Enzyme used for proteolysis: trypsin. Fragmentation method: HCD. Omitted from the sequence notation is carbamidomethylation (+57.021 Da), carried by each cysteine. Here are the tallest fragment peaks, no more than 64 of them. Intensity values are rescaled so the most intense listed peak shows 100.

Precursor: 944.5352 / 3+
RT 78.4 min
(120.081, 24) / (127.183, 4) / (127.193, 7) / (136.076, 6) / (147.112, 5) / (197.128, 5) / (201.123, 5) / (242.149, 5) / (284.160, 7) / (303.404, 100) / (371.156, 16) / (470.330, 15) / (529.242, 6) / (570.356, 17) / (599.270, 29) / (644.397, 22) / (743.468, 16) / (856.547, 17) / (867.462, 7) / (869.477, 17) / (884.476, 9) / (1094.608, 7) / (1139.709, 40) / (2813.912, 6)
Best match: VLLANSGQTPIPTGDLDPSVLVSSPLLK (strong)
Molecular formula: C127H215N31O41 | Precursor mass error: +5.2 ppm | Share of listed intensity explained: 50% | Bonds covered: 8 of 27 | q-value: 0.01 | Precursor neutral mass: 2830.584 Da | Residues the ladder does not order: V1-T9, P10-I11, P12-D17, P18-V20, P25-L27
Labelled peaks: y(1) at 147.112, internal PSV at 284.160, internal PTGD at 371.156, y(4) at 470.330, y(11) 2+ at 570.356, y(6) at 644.397, y(7) at 743.468, y(8) at 856.547, b(9)-NH3 at 867.462, y(17) 2+ at 869.477, b(9) at 884.476, b(11) at 1094.608, y(11) at 1139.709